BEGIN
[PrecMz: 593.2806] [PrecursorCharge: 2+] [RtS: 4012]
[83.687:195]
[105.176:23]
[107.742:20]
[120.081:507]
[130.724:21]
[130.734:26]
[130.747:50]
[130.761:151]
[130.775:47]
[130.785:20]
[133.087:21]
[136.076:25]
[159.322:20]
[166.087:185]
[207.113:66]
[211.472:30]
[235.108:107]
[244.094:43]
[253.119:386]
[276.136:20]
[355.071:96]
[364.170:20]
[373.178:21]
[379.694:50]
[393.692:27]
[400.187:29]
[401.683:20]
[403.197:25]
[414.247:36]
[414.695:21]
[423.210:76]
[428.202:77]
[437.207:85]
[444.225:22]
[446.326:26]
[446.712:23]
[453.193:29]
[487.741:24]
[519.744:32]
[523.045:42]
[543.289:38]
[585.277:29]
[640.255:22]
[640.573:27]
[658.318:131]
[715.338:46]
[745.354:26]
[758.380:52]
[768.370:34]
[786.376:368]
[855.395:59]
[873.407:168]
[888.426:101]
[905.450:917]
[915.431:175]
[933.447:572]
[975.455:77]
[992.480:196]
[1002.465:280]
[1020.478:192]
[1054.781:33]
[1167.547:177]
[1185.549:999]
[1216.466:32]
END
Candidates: {"REKEDGAFSF": 0.99}
Modifications: none
Precursor error: +0.4 ppm
Source protein: Sorting nexin-17 (SNX17, Q15036)
Organism: Homo sapiens
Neutral mass: 1184.547 Da
Order taken from the database: R1-K3
Annotated peaks:
precursor	1185.549
a8	905.450
b8	933.447
immonium F	120.081
y2	253.119
b7	786.376
b9-H2O	1002.465
a9	992.480
b9	1020.478
y1	166.087
b8-H2O	915.431
b5	658.318
y2-H2O	235.108
a7	758.380
b6	715.338
internal DGA	244.094
b4	543.289
b3	414.247
b7-H2O	768.370
y3	400.187
b7++	393.692
internal GAF	276.136

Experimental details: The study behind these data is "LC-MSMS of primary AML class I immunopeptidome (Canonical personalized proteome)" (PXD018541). The sample was taken from Homo sapiens. Sample details: material: xenograft tumor from NSG mouse; clinical group: acute myeloid leukemia; extract: MHC class I peptides. Prep note: protease digestion skipped. The mass spectrometer used for acquisition was Q Exactive HF.